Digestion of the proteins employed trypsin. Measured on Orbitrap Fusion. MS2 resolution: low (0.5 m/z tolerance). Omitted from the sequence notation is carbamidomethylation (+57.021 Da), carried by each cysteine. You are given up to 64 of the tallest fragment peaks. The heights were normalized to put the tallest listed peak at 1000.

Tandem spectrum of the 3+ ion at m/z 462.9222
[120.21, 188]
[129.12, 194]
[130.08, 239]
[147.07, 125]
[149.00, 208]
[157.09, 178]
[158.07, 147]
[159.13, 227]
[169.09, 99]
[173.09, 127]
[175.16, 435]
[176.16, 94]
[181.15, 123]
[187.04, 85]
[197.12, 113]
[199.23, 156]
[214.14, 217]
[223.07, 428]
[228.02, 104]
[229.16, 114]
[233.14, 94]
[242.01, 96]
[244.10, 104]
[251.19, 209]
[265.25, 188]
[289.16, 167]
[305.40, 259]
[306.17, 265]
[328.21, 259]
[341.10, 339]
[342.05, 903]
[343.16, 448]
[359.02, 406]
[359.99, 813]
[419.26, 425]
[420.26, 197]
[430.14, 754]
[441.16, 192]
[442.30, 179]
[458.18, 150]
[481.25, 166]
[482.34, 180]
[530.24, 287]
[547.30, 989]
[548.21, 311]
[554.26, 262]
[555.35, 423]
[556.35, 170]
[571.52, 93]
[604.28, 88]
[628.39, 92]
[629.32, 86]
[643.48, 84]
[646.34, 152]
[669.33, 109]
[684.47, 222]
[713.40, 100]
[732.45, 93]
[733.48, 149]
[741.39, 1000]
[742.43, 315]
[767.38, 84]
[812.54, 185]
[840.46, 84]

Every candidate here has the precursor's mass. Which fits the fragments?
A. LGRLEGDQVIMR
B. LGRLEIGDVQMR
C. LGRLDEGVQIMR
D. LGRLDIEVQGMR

Choice C (LGRLDEGVQIMR).

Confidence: confident, 99%
Fragment ions:
* 157.09 = y1-H2O+
* 175.16 = y1+
* 289.16 = y2-NH3+
* 306.17 = y2+
* 419.26 = y3+
* 530.24 = y4-NH3+
* 547.30 = y4+
* 548.21 = y4+ isotope
* 555.35 = b5+
* 556.35 = b5+ isotope
* 628.39 = y5-H2O+ or y11-H2O++
* 646.34 = y5+
* 684.47 = b6+
* 741.39 = b7+
* 742.43 = b7+ isotope
* 840.46 = b8+